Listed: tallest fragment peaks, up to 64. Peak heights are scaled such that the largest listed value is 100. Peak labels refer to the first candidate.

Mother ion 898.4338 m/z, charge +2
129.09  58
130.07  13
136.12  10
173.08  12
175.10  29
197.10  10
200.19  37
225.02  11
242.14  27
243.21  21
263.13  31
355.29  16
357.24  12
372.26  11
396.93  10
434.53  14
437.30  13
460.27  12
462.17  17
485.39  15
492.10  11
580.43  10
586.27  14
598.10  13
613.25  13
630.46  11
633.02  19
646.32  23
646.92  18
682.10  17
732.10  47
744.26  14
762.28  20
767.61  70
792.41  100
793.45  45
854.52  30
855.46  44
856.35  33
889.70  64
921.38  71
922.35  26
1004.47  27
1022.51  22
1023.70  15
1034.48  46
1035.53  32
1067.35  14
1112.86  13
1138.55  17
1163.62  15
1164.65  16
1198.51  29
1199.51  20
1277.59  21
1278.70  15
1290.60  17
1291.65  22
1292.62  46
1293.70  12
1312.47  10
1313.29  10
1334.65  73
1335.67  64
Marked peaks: y1 +R at 175.10 | y7 at 792.41 | y8 +E at 921.38 | y9 +I at 1034.48 | y10 +E at 1163.62 | y11 +N at 1277.59 | y12 +G at 1334.65 | y13^2 +K at 732.10 | y14^2 +A at 767.61 | b2 +FD at 263.13 | b4 +AK at 462.17 | b7 +GNE at 762.28 | b9 +IE at 1004.47 | y11-H2O^2 at 630.46 | b7-H2O at 744.26 | b11-NH3 at 1198.51 | p-H2O^2 at 889.70 | y7+i at 793.45 | y8+i at 922.35 | y9+i at 1035.53 | b11-NH3+i at 1199.51 | y11+i at 1278.70 | y12+i at 1335.67
Match: FDAKGNEIEPNFSATR
Match confidence: 0.99
PTMs: none
Chemical formula: C78H118N22O27
Theoretical neutral mass: 1794.8537 Da
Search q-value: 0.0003
Order not fixed by the main ion series: F1-D2, P10-T15

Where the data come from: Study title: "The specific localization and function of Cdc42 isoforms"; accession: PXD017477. This sample is of Homo sapiens origin. Experimental condition: strain: HEK; material: cell lysate; extract: GFP-Trap immunoprecipitation, on-bead trypsin/LysC digest; time: 2 days after transfection. Peptides were produced with trypsin as the protease. Measured on Orbitrap Fusion (HCD). Low-resolution MS/MS; allow 0.5 m/z on fragment masses.